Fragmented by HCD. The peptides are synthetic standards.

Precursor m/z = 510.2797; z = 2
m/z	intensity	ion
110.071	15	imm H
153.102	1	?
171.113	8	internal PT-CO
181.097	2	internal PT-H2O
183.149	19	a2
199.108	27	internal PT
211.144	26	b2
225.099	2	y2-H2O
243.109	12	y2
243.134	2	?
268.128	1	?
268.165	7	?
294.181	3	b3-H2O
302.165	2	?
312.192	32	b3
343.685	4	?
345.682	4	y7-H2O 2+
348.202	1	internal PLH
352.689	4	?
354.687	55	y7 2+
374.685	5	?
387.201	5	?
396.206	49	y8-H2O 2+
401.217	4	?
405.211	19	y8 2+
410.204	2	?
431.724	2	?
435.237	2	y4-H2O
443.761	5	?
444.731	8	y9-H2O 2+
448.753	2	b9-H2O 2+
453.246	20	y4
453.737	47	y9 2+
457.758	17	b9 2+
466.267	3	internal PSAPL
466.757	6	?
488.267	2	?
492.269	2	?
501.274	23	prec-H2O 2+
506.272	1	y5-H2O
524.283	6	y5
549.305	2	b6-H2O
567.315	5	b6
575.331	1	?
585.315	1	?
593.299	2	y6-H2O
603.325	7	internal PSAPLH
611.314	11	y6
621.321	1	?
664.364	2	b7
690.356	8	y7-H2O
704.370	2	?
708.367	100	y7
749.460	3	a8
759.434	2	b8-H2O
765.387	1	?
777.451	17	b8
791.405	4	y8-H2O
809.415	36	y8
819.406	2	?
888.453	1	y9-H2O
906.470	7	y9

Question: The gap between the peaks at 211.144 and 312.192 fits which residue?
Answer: They sit 101.048 apart, and that matches threonine (T) (residue mass 101.048).

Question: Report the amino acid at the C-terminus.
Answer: The residue is serine (S).

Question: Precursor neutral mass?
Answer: Subtract 1.00728 from the m/z and multiply the result by 2: 1018.545 Da.

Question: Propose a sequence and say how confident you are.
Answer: LPTPSAPLHS
Reliability: very strong, 99%

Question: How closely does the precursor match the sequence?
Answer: Using the theoretical m/z of 510.2796, one obtains an error of +0.1 ppm.

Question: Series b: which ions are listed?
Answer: b2, b3, b6, b7, b8 and b9.

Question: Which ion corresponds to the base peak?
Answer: Assignment for m/z 708.367: y7, i.e. the last 7 residues (PSAPLHS), charge 1+.